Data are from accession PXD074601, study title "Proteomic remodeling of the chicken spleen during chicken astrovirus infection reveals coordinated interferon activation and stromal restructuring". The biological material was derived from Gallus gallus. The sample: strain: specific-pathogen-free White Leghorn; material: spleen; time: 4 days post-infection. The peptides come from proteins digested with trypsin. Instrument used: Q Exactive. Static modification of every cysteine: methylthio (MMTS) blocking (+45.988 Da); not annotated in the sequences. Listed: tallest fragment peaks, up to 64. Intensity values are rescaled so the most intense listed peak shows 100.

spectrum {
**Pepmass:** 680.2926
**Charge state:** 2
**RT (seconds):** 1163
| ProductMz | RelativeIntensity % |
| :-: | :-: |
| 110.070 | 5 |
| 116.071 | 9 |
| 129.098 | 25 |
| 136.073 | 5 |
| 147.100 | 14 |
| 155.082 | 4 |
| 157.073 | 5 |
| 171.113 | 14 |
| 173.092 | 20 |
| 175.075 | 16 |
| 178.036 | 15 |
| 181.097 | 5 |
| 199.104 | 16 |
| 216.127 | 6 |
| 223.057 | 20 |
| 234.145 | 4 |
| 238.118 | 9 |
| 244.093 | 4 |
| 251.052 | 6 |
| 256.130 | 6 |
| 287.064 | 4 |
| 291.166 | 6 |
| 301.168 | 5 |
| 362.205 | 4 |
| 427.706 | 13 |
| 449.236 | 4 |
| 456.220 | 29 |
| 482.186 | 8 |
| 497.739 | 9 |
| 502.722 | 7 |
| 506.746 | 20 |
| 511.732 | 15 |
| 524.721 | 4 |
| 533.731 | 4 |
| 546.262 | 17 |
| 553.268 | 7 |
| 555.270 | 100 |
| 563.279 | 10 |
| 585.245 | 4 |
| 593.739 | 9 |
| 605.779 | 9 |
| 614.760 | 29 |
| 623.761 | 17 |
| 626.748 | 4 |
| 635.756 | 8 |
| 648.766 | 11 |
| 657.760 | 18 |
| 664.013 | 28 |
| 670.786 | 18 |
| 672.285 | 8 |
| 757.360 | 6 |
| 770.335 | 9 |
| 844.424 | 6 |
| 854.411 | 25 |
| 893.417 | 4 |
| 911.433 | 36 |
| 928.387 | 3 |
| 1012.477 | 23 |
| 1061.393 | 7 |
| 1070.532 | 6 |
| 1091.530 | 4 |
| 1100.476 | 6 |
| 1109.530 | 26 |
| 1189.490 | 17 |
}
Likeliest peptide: CTPTGPGHNSAGSK
Reliability: confident, 99%
PTMs: only the fixed ones
Formula: C53H86N18O20S2
Error: -0.1 ppm
Protein: Sarcoplasmic/endoplasmic reticulum calcium ATPase 3 (ATP2A3, Q9YGL9)
Location: 498-511
Protein's organism: Gallus gallus
Measured neutral mass: 1358.571 Da
Labelled peaks:
234.15 y(2)
291.17 y(3)
362.21 y(4)
449.24 y(5)
563.28 y(6)
757.36 y(8)
854.41 y(9)
427.71 y(9)++
911.43 y(10)
456.22 y(10)++
1012.48 y(11)
506.75 y(11)++
1109.53 y(12)
555.27 y(12)++
251.05 b(2)
893.42 y(10)-H2O
497.74 y(11)-H2O++
1091.53 y(12)-H2O
223.06 a(2)
155.08 internal-GP
238.12 internal-PTG-H2O
256.13 internal-PTG
110.07 imm H